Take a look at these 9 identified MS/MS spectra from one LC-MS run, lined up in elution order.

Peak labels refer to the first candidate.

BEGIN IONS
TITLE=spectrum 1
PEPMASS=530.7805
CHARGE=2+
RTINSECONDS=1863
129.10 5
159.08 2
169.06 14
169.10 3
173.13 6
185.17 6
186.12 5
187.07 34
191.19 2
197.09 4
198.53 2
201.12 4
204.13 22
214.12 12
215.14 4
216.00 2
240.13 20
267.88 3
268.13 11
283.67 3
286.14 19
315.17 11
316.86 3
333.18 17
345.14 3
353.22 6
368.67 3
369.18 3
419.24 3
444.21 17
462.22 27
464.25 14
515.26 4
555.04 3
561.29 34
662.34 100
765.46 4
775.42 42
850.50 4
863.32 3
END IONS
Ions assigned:
mz,ion
129.10,y1-H2O
159.08,a2
169.06,b2-H2O
173.13,internal TV-CO
186.12,y2-H2O
187.07,b2
201.12,internal TV
204.13,y2
215.14,internal IT
268.13,b3-H2O
286.14,b3
315.17,y3-H2O
333.18,y3
444.21,y4-H2O
462.22,y4
561.29,y5
662.34,y6
775.42,y7
Peptide candidates:
1) EGVITVEEGK [near certain]
Explained intensity: 77%
Organism: Candidatus Thiodictyon
Residues the ladder does not order: E1-G2, G9-K10

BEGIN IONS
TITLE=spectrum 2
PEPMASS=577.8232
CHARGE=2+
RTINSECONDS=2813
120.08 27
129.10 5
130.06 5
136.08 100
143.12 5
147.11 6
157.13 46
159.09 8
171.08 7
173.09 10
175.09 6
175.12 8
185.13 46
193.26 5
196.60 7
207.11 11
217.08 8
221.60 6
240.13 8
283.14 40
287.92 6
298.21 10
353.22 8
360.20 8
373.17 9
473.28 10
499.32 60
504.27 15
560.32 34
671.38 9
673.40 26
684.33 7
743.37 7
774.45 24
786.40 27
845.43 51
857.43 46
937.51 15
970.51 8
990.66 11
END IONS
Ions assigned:
mz,ion
129.10,y1-H2O
147.11,y1
157.13,a2
185.13,b2
240.13,internal PAA
298.21,b3
353.22,internal PAAI
499.32,y5
671.38,y7
786.40,y8
857.43,y9
970.51,y10
Peptide candidates:
1) ALIADGDPAAIK [near certain]
Explained intensity: 37%
Organism: Candidatus Thiodictyon
Residues the ladder does not order: A1-L2, G6-D7, P8-I11

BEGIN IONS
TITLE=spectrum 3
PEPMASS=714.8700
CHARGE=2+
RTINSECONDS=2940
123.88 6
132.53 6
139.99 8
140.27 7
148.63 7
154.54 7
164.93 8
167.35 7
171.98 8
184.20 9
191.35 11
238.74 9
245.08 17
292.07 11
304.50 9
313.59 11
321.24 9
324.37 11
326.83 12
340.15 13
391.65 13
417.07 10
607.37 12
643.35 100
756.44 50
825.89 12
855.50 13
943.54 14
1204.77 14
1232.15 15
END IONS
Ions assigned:
mz,ion
245.08,internal DE
340.15,b3-H2O
643.35,y6
756.44,y7
855.50,y8
Peptide candidates:
1) ELDESVIPAQTAR [very likely]
Explained intensity: 44%
Organism: Candidatus Thiodictyon
Residues the ladder does not order: E1-S5, P8-R13

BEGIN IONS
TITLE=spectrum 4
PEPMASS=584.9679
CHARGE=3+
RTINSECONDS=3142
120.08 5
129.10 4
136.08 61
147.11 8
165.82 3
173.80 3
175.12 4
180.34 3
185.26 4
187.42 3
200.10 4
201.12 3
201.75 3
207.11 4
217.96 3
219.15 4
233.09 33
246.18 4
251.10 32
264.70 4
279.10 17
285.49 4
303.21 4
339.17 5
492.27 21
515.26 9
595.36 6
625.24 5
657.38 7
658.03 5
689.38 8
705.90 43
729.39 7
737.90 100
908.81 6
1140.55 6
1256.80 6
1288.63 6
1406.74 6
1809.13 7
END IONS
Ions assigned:
mz,ion
129.10,y1-H2O
136.08,Y immonium
147.11,y1
201.12,internal LS
246.18,y2
251.10,a2
279.10,b2
492.27,y13^3+
595.36,internal PLRVE
657.38,y12-CH4SO^2+
689.38,y12^2+
705.90,y13-CH4SO^2+
729.39,y13-NH3^2+
737.90,y13^2+
Peptide candidates:
1) YDPLRVETGEM[+15.9949]LSVK [very likely]
Explained intensity: 68%
Organism: Candidatus Thiodictyon
Residues the ladder does not order: Y1-D2, L4-S13

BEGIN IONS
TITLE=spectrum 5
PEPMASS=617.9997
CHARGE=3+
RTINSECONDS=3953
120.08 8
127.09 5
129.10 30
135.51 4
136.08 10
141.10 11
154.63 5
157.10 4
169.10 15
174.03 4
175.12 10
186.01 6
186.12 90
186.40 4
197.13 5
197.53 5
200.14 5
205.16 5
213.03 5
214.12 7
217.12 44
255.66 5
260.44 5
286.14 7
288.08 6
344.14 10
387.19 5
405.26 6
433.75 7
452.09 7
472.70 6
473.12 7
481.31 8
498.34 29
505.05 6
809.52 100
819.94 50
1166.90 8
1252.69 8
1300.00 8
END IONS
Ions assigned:
mz,ion
129.10,internal VG-CO
157.10,internal VG
175.12,y1
186.12,a2
214.12,b2
288.08,internal GDD
344.14,internal DDL
405.26,y7^2+
481.31,y4-NH3
498.34,y4
809.52,y7
819.94,y15^2+
Peptide candidates:
1) NVGDDLDEGKPTLPILR [very likely]
Explained intensity: 62%
Organism: Candidatus Thiodictyon
Residues the ladder does not order: N1-V2, G3-K10, P11-L13, P14-L16

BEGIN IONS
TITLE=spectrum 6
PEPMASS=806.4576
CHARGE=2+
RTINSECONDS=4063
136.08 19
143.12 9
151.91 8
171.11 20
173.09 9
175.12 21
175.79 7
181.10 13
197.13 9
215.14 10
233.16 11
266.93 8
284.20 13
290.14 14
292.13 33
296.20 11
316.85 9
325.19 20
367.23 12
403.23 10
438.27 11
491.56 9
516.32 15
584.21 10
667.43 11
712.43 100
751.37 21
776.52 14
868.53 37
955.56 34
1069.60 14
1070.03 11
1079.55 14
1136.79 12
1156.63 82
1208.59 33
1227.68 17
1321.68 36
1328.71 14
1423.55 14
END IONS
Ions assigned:
mz,ion
143.12,a2
171.11,b2
173.09,internal TA
175.12,y1
197.13,internal VP
215.14,internal LT
284.20,b3
290.14,y2
296.20,internal VPV
367.23,b4-H2O
403.23,y3
438.27,b5-H2O
516.32,y4
712.43,y6
868.53,y8
955.56,y9
1069.60,y10
1156.63,y11
1227.68,y12
1328.71,y13
Peptide candidates:
1) AVLTASNSGVPVILDR [near certain]
Explained intensity: 59%
Organism: Candidatus Thiodictyon
Residues the ladder does not order: A1-V2, G9-V10, P11-V12
Likely also present: YQIESQIETAFQR, 2+, precursor 806.90. Ions: b2 292.13, y6 751.37, y9 1079.55, y10 1208.59, y11 1321.68

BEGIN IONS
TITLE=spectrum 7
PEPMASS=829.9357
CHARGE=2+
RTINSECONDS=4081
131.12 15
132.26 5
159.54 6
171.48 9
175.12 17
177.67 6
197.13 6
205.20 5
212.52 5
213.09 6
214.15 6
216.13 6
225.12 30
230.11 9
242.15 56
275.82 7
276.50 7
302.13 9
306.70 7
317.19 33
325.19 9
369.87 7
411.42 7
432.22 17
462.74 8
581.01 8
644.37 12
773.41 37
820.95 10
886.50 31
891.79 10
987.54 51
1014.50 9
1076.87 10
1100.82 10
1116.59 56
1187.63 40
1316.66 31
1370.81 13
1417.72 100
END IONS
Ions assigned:
mz,ion
175.12,y1
214.15,a2
225.12,b2-NH3
230.11,internal QT
242.15,b2
302.13,internal TEA
317.19,y3
325.19,b3-H2O
432.22,y4
644.37,y6
773.41,y7
886.50,y8
987.54,y9
1116.59,y10
1187.63,y11
1316.66,y12
1417.72,y13
Peptide candidates:
1) IQTEAETLEVLDAAR [near certain]
Explained intensity: 75%
Organism: Candidatus Thiodictyon
Residues the ladder does not order: I1-Q2, V10-L11

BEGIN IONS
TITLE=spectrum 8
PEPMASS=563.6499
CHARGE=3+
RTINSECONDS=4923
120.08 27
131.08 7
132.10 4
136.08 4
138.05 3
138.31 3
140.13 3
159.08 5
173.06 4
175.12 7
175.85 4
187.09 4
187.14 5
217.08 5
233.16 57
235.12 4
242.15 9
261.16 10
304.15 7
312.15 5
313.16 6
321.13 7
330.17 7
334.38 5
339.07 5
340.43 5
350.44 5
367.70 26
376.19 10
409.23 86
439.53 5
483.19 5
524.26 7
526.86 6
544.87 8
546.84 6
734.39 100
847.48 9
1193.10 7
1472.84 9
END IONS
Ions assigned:
mz,ion
131.08,a2
159.08,b2
175.12,y1
217.08,internal DT
235.12,internal PH
242.15,internal LQ
312.15,internal LDT-H2O
330.17,internal LDT
367.70,y6^2+
409.23,y3
524.26,y4
734.39,y6
847.48,y7
Peptide candidates:
1) ASLDTILQIPLDPHR [very likely]
Explained intensity: 55%
Organism: Candidatus Thiodictyon
Residues the ladder does not order: A1-S2, L3-Q8, P10-L11, P13-H14

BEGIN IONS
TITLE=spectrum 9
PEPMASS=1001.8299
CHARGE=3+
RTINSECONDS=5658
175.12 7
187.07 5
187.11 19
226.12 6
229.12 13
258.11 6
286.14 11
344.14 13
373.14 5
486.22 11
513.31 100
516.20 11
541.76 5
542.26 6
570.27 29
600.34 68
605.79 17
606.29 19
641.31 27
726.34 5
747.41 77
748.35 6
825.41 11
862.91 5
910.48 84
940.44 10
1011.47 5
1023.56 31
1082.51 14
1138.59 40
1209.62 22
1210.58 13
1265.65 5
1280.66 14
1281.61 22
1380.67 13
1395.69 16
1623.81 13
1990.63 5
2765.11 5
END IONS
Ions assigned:
mz,ion
175.12,y1
187.07,internal DA
226.12,internal PQ
229.12,internal DL
258.11,internal DAA
286.14,internal VDA
344.14,internal DLD
373.14,internal DAAD
513.31,y4
516.20,b4
541.76,b10^2+
542.26,b10^2+ iso1
570.27,b11^2+
600.34,y5
605.79,b12^2+
606.29,b12^2+ iso1
641.31,b13^2+
726.34,b6
747.41,y6
748.35,b15^2+
825.41,b7
910.48,y7
940.44,b8
1011.47,b9
1023.56,y8
1082.51,b10
1138.59,y9
1209.62,y10
1280.66,y11
1281.61,b13
1380.67,b14
1395.69,y12
1623.81,y14
Peptide candidates:
1) DDERPLVDAAGAAVDLDAADLYFSPQLR [near certain]
Explained intensity: 92%
Organism: Candidatus Thiodictyon
Residues the ladder does not order: D1-R4, P5-L6, P25-L27

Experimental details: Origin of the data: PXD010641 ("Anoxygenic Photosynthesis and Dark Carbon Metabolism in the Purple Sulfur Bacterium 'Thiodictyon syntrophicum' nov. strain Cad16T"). This sample is of Candidatus Thiodictyon syntrophicum str. Cad16 origin. Purple sulfur bacterium str. Cad16T cultures were incubated in dialysis bags in the Lake Cadagno chemocline for three months. Samples were taken during day (light) and night (dark) to compare the proteome by label-free quantitative proteomics. Cell pellets lysed in sodium deoxycholate, sonicated, digested with iST kit; nanoLC C18 column, Q Exactive DDA, label-free quantification with MaxQuant. Recorded for this sample: strain: Cad16T; genome: GCA_002813775.1; material: cells from in situ dialysis bag culture; medium: autotrophic Pfennig's medium II; setting: Lake Cadagno chemocline, in situ. Digestion: trypsin. Measured on Q Exactive (HCD).